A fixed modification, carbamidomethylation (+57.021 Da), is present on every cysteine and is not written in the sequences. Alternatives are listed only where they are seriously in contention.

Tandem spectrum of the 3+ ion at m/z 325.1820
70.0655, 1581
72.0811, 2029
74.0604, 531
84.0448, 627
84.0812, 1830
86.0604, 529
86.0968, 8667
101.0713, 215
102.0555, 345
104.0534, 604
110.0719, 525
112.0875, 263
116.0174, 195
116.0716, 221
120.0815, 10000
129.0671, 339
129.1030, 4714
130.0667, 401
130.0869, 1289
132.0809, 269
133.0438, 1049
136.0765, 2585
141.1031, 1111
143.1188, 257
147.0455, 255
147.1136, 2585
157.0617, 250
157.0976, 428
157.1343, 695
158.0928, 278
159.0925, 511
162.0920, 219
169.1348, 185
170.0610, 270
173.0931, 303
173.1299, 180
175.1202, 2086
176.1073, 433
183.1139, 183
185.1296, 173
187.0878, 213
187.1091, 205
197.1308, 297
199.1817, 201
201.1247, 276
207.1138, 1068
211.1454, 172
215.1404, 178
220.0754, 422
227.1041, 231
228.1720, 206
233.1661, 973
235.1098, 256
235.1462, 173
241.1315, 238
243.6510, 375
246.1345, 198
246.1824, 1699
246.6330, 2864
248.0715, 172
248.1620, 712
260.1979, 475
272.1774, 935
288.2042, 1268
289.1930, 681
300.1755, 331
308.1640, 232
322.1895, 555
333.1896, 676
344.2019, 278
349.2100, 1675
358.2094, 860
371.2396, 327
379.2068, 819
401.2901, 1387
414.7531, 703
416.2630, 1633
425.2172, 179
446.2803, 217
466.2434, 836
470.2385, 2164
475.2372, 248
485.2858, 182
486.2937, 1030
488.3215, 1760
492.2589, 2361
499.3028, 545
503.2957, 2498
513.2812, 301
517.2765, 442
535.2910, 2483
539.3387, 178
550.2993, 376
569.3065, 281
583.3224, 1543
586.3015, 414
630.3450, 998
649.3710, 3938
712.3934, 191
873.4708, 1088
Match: KTNGSIPEK
Assignment confidence: 0.90
PTMs: none
Calculated monoisotopic mass: 972.5240 Da
Precursor error: +0.2 ppm
Matched intensity: 30%
Cleavages seen: 4 of 8
Observed mass: 972.524 Da
Order taken from the database: K1-N3, G4-S5, P7-E8
Fragment annotation: 86.0968 -> imm. L/I, 129.1030 -> y(1)-H2O, 147.1136 -> y(1), 470.2385 -> b(5)-H2O, 84.0812 -> imm. K-NH3, 70.0655 -> imm. P, 583.3224 -> b(6)-H2O, 130.0869 -> y(1)-NH3, 486.2937 -> y(4), 630.3450 -> y(6), 84.0448 -> imm. E-H2O, 74.0604 -> y(1) 2+, 130.0667 -> y(2)-NH3 2+, 243.6510 -> y(4) 2+, 102.0555 -> imm. E, 187.1091 -> y(3) 2+

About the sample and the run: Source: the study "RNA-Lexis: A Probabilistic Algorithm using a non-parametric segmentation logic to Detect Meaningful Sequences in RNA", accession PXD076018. Species sampled: Homo sapiens. Proteins were digested with trypsin. Instrument of acquisition: Orbitrap Exploris 480. Fragment m/z values are singly charged equivalents where a charge could be assigned, and as recorded otherwise.